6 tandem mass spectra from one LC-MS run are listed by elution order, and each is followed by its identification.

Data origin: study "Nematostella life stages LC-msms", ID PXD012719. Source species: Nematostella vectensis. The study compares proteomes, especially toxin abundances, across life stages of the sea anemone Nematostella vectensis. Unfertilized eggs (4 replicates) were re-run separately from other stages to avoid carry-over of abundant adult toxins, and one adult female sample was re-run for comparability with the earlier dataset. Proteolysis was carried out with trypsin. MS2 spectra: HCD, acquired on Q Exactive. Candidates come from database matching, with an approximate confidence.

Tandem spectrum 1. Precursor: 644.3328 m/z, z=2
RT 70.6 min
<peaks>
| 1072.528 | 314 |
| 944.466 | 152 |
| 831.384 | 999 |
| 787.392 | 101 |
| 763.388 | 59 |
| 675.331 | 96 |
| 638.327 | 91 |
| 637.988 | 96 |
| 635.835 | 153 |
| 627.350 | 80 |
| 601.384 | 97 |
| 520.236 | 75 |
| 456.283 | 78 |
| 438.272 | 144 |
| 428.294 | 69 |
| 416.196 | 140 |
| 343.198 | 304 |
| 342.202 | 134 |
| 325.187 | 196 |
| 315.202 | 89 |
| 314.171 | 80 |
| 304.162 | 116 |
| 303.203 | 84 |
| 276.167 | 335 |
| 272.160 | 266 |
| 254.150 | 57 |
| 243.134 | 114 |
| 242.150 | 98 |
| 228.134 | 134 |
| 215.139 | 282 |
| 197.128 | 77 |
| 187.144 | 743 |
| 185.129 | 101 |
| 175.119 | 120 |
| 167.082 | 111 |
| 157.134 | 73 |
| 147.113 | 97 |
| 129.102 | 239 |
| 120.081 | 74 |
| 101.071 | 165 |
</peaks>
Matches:
1. TLGALPVDEDTR with an M+1 precursor (confident)
Fragment annotation:
<peaks>
| 1072.528 | 314 | (y(10))
| 944.466 | 152 | (y(8))
| 831.384 | 999 | (y(7))
| 787.392 | 101 | (none)
| 763.388 | 59 | (none)
| 675.331 | 96 | (none)
| 638.327 | 91 | (none)
| 637.988 | 96 | (none)
| 635.835 | 153 | (none)
| 627.350 | 80 | (none)
| 601.384 | 97 | (none)
| 520.236 | 75 | (y(4))
| 456.283 | 78 | (b(5))
| 438.272 | 144 | (b(5)-H2O)
| 428.294 | 69 | (none)
| 416.196 | 140 | (y(7)^2)
| 343.198 | 304 | (b(4))
| 342.202 | 134 | (none)
| 325.187 | 196 | (b(4)-H2O)
| 315.202 | 89 | (a(4))
| 314.171 | 80 | (none)
| 304.162 | 116 | (none)
| 303.203 | 84 | (none)
| 276.167 | 335 | (y(2))
| 272.160 | 266 | (b(3))
| 254.150 | 57 | (b(3)-H2O)
| 243.134 | 114 | (none)
| 242.150 | 98 | (internal-LGA)
| 228.134 | 134 | (none)
| 215.139 | 282 | (b(2))
| 197.128 | 77 | (b(2)-H2O)
| 187.144 | 743 | (a(2))
| 185.129 | 101 | (internal-AL)
| 175.119 | 120 | (y(1))
| 167.082 | 111 | (none)
| 157.134 | 73 | (internal-AL-CO)
| 147.113 | 97 | (none)
| 129.102 | 239 | (none)
| 120.081 | 74 | (none)
| 101.071 | 165 | (none)
</peaks>

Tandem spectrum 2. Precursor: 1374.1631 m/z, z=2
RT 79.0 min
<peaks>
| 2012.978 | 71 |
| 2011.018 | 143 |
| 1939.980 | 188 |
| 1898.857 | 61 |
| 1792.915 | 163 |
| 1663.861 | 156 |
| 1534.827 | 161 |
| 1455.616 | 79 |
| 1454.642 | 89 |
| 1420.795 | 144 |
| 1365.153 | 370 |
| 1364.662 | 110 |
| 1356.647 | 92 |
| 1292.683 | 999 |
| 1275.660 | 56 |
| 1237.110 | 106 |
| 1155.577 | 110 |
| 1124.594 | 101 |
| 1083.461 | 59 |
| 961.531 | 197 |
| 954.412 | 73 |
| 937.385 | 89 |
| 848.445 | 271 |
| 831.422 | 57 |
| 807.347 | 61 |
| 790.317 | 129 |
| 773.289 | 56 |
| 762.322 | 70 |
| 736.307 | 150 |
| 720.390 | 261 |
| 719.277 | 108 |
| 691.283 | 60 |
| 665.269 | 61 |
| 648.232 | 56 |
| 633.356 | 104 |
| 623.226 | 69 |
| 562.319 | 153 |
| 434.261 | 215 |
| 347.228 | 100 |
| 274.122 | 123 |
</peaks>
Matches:
1. LC[+57.0215]YNNAAFEENKPAYIQSAQSSIK with an M+1 precursor (confident)
Fragment annotation:
<peaks>
| 2012.978 | 71 | (none)
| 2011.018 | 143 | (y(18))
| 1939.980 | 188 | (y(17))
| 1898.857 | 61 | (b(16))
| 1792.915 | 163 | (y(16))
| 1663.861 | 156 | (y(15))
| 1534.827 | 161 | (y(14))
| 1455.616 | 79 | (none)
| 1454.642 | 89 | (b(12))
| 1420.795 | 144 | (y(13))
| 1365.153 | 370 | (precursor-NH3^2)
| 1364.662 | 110 | (precursor-H2O^2)
| 1356.647 | 92 | (none)
| 1292.683 | 999 | (y(12))
| 1275.660 | 56 | (y(12)-NH3)
| 1237.110 | 106 | (y(22)^2)
| 1155.577 | 110 | (y(21)^2)
| 1124.594 | 101 | (y(10))
| 1083.461 | 59 | (b(9))
| 961.531 | 197 | (y(9))
| 954.412 | 73 | (b(8))
| 937.385 | 89 | (b(8)-NH3)
| 848.445 | 271 | (y(8))
| 831.422 | 57 | (y(8)-NH3)
| 807.347 | 61 | (b(7))
| 790.317 | 129 | (b(7)-NH3)
| 773.289 | 56 | (none)
| 762.322 | 70 | (none)
| 736.307 | 150 | (b(6))
| 720.390 | 261 | (y(7))
| 719.277 | 108 | (b(6)-NH3)
| 691.283 | 60 | (none)
| 665.269 | 61 | (b(5))
| 648.232 | 56 | (none)
| 633.356 | 104 | (y(6))
| 623.226 | 69 | (none)
| 562.319 | 153 | (y(5))
| 434.261 | 215 | (y(4))
| 347.228 | 100 | (y(3))
| 274.122 | 123 | (b(2))
</peaks>

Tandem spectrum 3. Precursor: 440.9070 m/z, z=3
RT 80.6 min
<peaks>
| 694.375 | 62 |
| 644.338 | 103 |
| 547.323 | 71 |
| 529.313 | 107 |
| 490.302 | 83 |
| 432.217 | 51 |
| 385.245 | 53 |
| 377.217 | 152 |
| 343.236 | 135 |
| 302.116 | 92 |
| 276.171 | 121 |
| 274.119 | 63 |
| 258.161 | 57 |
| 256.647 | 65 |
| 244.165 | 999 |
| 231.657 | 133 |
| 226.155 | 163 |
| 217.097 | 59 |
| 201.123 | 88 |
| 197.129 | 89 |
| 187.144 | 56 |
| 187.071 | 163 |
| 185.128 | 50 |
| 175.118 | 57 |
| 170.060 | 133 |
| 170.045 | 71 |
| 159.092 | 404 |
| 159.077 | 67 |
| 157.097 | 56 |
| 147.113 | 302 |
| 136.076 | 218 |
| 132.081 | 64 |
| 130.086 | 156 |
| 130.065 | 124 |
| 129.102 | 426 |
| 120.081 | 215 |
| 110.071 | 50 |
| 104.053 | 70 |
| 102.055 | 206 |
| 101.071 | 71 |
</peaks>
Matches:
1. KFTIGEDWVPK with an M+1 precursor (confident)
Fragment annotation:
<peaks>
| 694.375 | 62 | (none)
| 644.338 | 103 | (y(5))
| 547.323 | 71 | (b(5))
| 529.313 | 107 | (y(4))
| 490.302 | 83 | (b(4))
| 432.217 | 51 | (none)
| 385.245 | 53 | (none)
| 377.217 | 152 | (b(3))
| 343.236 | 135 | (y(3))
| 302.116 | 92 | (none)
| 276.171 | 121 | (b(2))
| 274.119 | 63 | (none)
| 258.161 | 57 | (b(2)-H2O)
| 256.647 | 65 | (y(4)-NH3^2)
| 244.165 | 999 | (y(2))
| 231.657 | 133 | (none)
| 226.155 | 163 | (y(2)-H2O)
| 217.097 | 59 | (none)
| 201.123 | 88 | (none)
| 197.129 | 89 | (internal-VP)
| 187.144 | 56 | (none)
| 187.071 | 163 | (internal-GE)
| 185.128 | 50 | (none)
| 175.118 | 57 | (none)
| 170.060 | 133 | (none)
| 170.045 | 71 | (none)
| 159.092 | 404 | (immonium W)
| 159.077 | 67 | (internal-GE-CO)
| 157.097 | 56 | (none)
| 147.113 | 302 | (y(1))
| 136.076 | 218 | (none)
| 132.081 | 64 | (none)
| 130.086 | 156 | (y(1)-NH3)
| 130.065 | 124 | (none)
| 129.102 | 426 | (y(1)-H2O)
| 120.081 | 215 | (immonium F)
| 110.071 | 50 | (none)
| 104.053 | 70 | (none)
| 102.055 | 206 | (immonium E)
| 101.071 | 71 | (none)
</peaks>

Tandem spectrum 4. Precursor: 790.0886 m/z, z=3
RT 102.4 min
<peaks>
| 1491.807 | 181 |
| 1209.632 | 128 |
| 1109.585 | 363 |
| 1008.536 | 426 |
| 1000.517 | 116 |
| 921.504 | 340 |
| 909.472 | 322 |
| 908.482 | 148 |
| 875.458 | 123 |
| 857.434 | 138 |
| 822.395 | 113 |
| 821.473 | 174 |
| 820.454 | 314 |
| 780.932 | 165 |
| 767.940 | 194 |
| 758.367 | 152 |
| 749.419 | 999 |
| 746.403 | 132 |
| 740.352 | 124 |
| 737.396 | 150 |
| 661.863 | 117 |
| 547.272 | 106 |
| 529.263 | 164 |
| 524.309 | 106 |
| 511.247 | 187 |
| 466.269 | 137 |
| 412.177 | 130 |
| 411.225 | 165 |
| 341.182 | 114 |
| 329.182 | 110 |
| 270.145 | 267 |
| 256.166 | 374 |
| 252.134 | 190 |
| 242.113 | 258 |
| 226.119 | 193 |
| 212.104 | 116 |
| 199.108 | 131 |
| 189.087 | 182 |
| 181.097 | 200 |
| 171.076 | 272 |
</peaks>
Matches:
1. STASTVASAVPTALTSTAPQLTYK with an M+2 precursor (fairly confident)
Fragment annotation:
<peaks>
| 1491.807 | 181 | (y(14))
| 1209.632 | 128 | (none)
| 1109.585 | 363 | (y(10))
| 1008.536 | 426 | (y(9))
| 1000.517 | 116 | (none)
| 921.504 | 340 | (y(8))
| 909.472 | 322 | (none)
| 908.482 | 148 | (none)
| 875.458 | 123 | (none)
| 857.434 | 138 | (b(10)-H2O)
| 822.395 | 113 | (none)
| 821.473 | 174 | (none)
| 820.454 | 314 | (y(7))
| 780.932 | 165 | (none)
| 767.940 | 194 | (none)
| 758.367 | 152 | (b(9)-H2O)
| 749.419 | 999 | (y(6))
| 746.403 | 132 | (y(14)^2)
| 740.352 | 124 | (none)
| 737.396 | 150 | (y(14)-H2O^2)
| 661.863 | 117 | (none)
| 547.272 | 106 | (b(6))
| 529.263 | 164 | (b(6)-H2O)
| 524.309 | 106 | (y(4))
| 511.247 | 187 | (none)
| 466.269 | 137 | (none)
| 412.177 | 130 | (none)
| 411.225 | 165 | (y(3))
| 341.182 | 114 | (none)
| 329.182 | 110 | (internal-VASA)
| 270.145 | 267 | (internal-PTA)
| 256.166 | 374 | (none)
| 252.134 | 190 | (internal-PTA-H2O)
| 242.113 | 258 | (b(3)-H2O)
| 226.119 | 193 | (internal-PQ)
| 212.104 | 116 | (none)
| 199.108 | 131 | (internal-PT)
| 189.087 | 182 | (b(2))
| 181.097 | 200 | (internal-PT-H2O)
| 171.076 | 272 | (b(2)-H2O)
</peaks>

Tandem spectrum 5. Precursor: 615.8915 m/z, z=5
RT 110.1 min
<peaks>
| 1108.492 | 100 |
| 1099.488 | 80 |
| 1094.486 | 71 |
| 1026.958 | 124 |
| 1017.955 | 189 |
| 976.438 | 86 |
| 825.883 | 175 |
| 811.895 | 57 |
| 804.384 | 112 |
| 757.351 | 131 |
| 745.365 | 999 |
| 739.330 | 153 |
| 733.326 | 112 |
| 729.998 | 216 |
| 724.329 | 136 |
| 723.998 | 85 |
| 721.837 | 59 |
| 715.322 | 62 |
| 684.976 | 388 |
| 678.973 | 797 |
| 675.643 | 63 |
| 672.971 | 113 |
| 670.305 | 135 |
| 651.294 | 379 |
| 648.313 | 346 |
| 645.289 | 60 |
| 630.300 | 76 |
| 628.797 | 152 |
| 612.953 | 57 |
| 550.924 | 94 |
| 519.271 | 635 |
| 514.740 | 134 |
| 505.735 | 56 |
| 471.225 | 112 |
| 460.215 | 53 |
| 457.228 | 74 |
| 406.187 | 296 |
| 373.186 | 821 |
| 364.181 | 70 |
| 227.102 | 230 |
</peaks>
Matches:
1. SRTDISSGHSIDWAHWDTYIPELAC[+57.0215]R with an M+2 precursor (confident)
Fragment annotation:
<peaks>
| 1108.492 | 100 | (b(19)^2)
| 1099.488 | 80 | (b(19)-H2O^2)
| 1094.486 | 71 | (none)
| 1026.958 | 124 | (b(18)^2)
| 1017.955 | 189 | (b(18)-H2O^2)
| 976.438 | 86 | (b(17)^2)
| 825.883 | 175 | (b(15)^2)
| 811.895 | 57 | (none)
| 804.384 | 112 | (b(8))
| 757.351 | 131 | (b(14)^2)
| 745.365 | 999 | (y(6))
| 739.330 | 153 | (b(19)^3)
| 733.326 | 112 | (none)
| 729.998 | 216 | (none)
| 724.329 | 136 | (none)
| 723.998 | 85 | (none)
| 721.837 | 59 | (b(13)^2)
| 715.322 | 62 | (none)
| 684.976 | 388 | (b(18)^3)
| 678.973 | 797 | (none)
| 675.643 | 63 | (none)
| 672.971 | 113 | (none)
| 670.305 | 135 | (none)
| 651.294 | 379 | (b(17)^3)
| 648.313 | 346 | (y(5))
| 645.289 | 60 | (none)
| 630.300 | 76 | (y(5)-H2O)
| 628.797 | 152 | (b(12)^2)
| 612.953 | 57 | (b(16)^3)
| 550.924 | 94 | (b(15)^3)
| 519.271 | 635 | (y(4))
| 514.740 | 134 | (b(10)^2)
| 505.735 | 56 | (b(10)-H2O^2)
| 471.225 | 112 | (b(9)^2)
| 460.215 | 53 | (b(4))
| 457.228 | 74 | (none)
| 406.187 | 296 | (y(3))
| 373.186 | 821 | (y(6)^2)
| 364.181 | 70 | (y(6)-H2O^2)
| 227.102 | 230 | (internal-PE)
</peaks>

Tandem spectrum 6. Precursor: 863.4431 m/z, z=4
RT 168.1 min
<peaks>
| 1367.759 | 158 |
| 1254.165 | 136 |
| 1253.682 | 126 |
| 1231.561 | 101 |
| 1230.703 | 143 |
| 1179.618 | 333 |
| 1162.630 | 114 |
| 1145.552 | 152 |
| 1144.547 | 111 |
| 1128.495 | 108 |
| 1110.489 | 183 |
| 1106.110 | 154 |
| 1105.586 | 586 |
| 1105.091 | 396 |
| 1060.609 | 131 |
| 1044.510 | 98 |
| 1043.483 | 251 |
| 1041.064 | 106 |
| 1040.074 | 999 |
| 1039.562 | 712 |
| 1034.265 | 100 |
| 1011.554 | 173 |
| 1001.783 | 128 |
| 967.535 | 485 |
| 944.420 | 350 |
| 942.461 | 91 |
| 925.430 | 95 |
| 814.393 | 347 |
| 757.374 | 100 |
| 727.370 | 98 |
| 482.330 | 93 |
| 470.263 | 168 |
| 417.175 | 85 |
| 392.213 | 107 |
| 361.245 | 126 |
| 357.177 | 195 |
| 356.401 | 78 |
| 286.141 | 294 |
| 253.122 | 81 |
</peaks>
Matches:
1. GLDAIQDAC[+57.0215]PSLMGSPEQVIHGIAEITWVLTK with an M+1 precursor (fairly confident)
Fragment annotation:
<peaks>
| 1367.759 | 158 | (y(12))
| 1254.165 | 136 | (none)
| 1253.682 | 126 | (y(23)^2)
| 1231.561 | 101 | (none)
| 1230.703 | 143 | (y(11))
| 1179.618 | 333 | (none)
| 1162.630 | 114 | (none)
| 1145.552 | 152 | (none)
| 1144.547 | 111 | (none)
| 1128.495 | 108 | (b(11))
| 1110.489 | 183 | (b(11)-H2O)
| 1106.110 | 154 | (none)
| 1105.586 | 586 | (y(20)^2 isotope)
| 1105.091 | 396 | (y(20)^2)
| 1060.609 | 131 | (y(9))
| 1044.510 | 98 | (none)
| 1043.483 | 251 | (none)
| 1041.064 | 106 | (none)
| 1040.074 | 999 | (none)
| 1039.562 | 712 | (y(19)^2)
| 1034.265 | 100 | (none)
| 1011.554 | 173 | (none)
| 1001.783 | 128 | (none)
| 967.535 | 485 | (y(17)^2)
| 944.420 | 350 | (b(9))
| 942.461 | 91 | (none)
| 925.430 | 95 | (none)
| 814.393 | 347 | (none)
| 757.374 | 100 | (none)
| 727.370 | 98 | (none)
| 482.330 | 93 | (none)
| 470.263 | 168 | (b(5))
| 417.175 | 85 | (none)
| 392.213 | 107 | (none)
| 361.245 | 126 | (y(3))
| 357.177 | 195 | (b(4))
| 356.401 | 78 | (none)
| 286.141 | 294 | (b(3))
| 253.122 | 81 | (none)
</peaks>